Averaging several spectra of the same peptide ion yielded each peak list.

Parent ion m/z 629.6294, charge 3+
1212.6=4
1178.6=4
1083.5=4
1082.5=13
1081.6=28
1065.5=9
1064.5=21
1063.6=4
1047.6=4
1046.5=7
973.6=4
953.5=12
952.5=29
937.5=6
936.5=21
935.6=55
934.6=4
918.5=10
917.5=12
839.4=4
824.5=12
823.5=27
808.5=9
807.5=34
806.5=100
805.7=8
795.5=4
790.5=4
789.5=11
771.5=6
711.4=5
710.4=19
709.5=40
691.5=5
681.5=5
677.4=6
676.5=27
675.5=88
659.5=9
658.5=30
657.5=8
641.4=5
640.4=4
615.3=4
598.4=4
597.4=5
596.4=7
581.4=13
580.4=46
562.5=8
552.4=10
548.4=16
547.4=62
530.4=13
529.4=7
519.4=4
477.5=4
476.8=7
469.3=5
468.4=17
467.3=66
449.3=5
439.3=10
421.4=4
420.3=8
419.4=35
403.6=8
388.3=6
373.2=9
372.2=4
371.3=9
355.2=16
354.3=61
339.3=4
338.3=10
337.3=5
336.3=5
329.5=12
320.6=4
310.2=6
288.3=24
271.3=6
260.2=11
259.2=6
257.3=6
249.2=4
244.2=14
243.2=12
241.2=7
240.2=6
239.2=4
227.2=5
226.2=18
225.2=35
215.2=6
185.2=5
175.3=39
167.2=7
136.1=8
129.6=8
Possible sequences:
1. SHEILENEEMQQMLR, probability 98%
Chemical formula: C77H127N23O28S2
Monoisotopic mass: 1885.8662 Da
Explained intensity: 77%
What each peak is:
175.3 y1
225.2 b2
271.3 y2-NH3
288.3 y2
336.3 b3-H2O
338.3 y5²⁺
354.3 b3
355.2 b3 13C
419.4 y3
420.3 y3 13C
439.3 a4
467.3 b4
476.8 b8²⁺
529.4 y4-H2O
530.4 y4-NH3
547.4 y4
548.4 y4 13C
552.4 a5
562.5 b5-H2O
580.4 b5
581.4 b5 13C
657.5 y5-H2O
658.5 y5-NH3
659.5 y5-NH3 13C
675.5 y5
676.5 y5 13C
681.5 a6
691.5 b6-H2O
709.5 b6
710.4 b6 13C
789.5 y6-NH3
790.5 y6-NH3 13C
806.5 y6
807.5 y6 13C
823.5 b7
824.5 b7 13C
917.5 y7-H2O
934.6 b8-H2O
935.6 y7
936.5 y7 13C
952.5 b8
953.5 b8 13C
1063.6 b9-H2O
1064.5 y8
1065.5 y8 13C
1081.6 b9
1082.5 b9 13C
1178.6 y9
1212.6 b10

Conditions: The sample was prepared from Zea mays. Fragmented by HCD. Fragment m/z values are accurate only to about 0.5.